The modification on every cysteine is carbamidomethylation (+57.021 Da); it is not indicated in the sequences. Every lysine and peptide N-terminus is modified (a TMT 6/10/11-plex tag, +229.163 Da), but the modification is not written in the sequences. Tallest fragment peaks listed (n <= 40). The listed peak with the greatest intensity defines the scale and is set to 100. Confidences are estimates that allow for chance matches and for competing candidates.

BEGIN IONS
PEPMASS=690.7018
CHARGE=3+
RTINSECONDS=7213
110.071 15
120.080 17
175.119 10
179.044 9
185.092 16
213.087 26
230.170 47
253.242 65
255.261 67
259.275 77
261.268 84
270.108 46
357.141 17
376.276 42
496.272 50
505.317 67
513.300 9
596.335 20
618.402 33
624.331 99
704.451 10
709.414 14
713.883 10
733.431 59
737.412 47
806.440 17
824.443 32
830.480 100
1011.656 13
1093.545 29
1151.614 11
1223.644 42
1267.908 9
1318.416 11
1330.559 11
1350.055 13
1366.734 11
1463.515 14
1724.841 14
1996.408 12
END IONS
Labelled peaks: y1 +K = 376.276 | y2 +E = 505.317 | y3 +I = 618.402 | y4 +D = 733.431 | y5 +P = 830.480 | b2 +EH = 496.272 | b3 +Q = 624.331 | b4 +I = 737.412 | b5 +S = 824.443 | b8 +PGD = 1093.545 | b5-H2O = 806.440 | a3 = 596.335 | a4 = 709.414 | int(SP) = 185.092 | int(PD) = 213.087 | int(PGD) = 270.108 | int(SPGD) = 357.141 | imm(H) = 110.071 | imm(F) = 120.080 | intact tag = 230.170
Sequence: EHQISPGDFPDIEK
Confidence: near certain
Molecular formula: C87[13C]8H146N20[15N]2O29
Monoisotopic mass: 2069.0835 Da
Share of listed intensity explained: 61%
Bond coverage: 10 of 13
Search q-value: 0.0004
Stretches of unproven order: E1-H2, P6-D8

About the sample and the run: The sample analysed here came from Mytilus galloprovincialis. Sample details: run type: fraction series; material: gills; mixed conditions: control, solvent control (acetone) and TDCPP 10 µg/L at 7 and 28 days; extract: high pH reversed-phase peptide fraction; fraction: fraction 3. Enzyme: trypsin. Source instrument: LTQ Orbitrap Elite.